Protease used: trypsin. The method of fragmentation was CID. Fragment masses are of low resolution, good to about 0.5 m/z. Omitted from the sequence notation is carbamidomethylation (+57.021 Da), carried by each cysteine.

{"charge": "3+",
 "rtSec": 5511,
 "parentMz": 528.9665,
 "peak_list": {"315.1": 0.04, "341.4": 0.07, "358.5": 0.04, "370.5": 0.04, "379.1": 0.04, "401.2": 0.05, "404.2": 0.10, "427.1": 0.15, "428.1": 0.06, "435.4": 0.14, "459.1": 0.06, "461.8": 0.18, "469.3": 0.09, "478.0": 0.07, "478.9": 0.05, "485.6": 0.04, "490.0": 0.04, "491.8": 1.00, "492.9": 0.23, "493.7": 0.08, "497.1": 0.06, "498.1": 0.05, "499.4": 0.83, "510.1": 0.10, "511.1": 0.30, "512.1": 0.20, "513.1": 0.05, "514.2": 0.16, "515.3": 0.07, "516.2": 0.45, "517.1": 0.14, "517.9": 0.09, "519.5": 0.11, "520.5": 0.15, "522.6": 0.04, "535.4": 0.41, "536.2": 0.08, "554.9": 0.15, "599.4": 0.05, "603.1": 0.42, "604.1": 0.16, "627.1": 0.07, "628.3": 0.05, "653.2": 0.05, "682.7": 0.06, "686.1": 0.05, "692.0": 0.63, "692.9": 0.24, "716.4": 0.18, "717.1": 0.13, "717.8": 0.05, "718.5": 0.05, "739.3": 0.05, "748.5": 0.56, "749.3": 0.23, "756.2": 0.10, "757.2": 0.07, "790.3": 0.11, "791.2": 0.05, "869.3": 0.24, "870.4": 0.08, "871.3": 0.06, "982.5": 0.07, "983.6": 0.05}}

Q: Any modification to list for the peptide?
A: None.

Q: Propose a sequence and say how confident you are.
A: ITGEILEIISGANALA
Confidence in the match: firm

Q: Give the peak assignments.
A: 491.8 b9++ | 692.0 b14++ | 748.5 b15++ | 516.2 y6 | 603.1 y7 | 535.4 b10++ | 869.3 b8 | 716.4 y8 | 604.1 y7 M+1 | 514.2 b5 | 554.9 b11-H2O++ | 435.4 b8++ | 517.1 y6 M+1 | 756.2 b7 | 870.4 b8 M+1 | 982.5 b9 | 627.1 b6 | 515.3 b5 M+1 | 459.1 y5 | 983.6 b9 M+1 | 401.2 b4

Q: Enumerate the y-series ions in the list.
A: y5, y6, y7 and y8.

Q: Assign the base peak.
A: Identity of m/z 491.8: b9++ - the first 9 residues (ITGEILEII), charge 2+.

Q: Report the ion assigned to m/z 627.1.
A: m/z: 627.1 | Ion: b6 | Description: the first 6 residues (ITGEIL), charge 1+